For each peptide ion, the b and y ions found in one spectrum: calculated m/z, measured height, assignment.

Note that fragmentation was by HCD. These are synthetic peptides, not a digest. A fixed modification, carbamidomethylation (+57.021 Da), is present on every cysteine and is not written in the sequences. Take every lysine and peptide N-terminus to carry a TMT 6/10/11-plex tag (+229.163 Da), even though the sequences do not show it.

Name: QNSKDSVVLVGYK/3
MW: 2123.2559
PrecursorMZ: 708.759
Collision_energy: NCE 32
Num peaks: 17
358.229 53 b1
376.276 263 y1
516.298 736 b5 2+
539.339 158 y2
559.814 210 b6 2+
596.361 736 y3
609.348 579 b7 2+
658.882 999 b8 2+
695.429 473 y4
715.424 946 b9 2+
764.959 473 b10 2+
793.469 158 b11 2+
808.513 315 y5
875.001 53 b12 2+
884.024 105 y12 2+
907.581 158 y6
1093.682 158 y8

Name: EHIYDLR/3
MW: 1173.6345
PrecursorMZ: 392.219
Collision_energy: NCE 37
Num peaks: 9
175.119 260 y1
248.639 70 b2 2+
288.203 999 y2
359.213 809 b1
403.230 130 y3
496.272 589 b2
566.293 190 y4
609.356 20 b3
679.377 40 y5

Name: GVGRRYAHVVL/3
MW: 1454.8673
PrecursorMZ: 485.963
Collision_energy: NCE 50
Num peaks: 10
132.102 213 y1
231.170 361 y2
287.192 425 b1
378.246 202 b5 2+
386.260 478 b2
443.282 319 b3
459.777 223 b6 2+
495.296 999 b7 2+
563.825 191 b8 2+
599.383 351 b4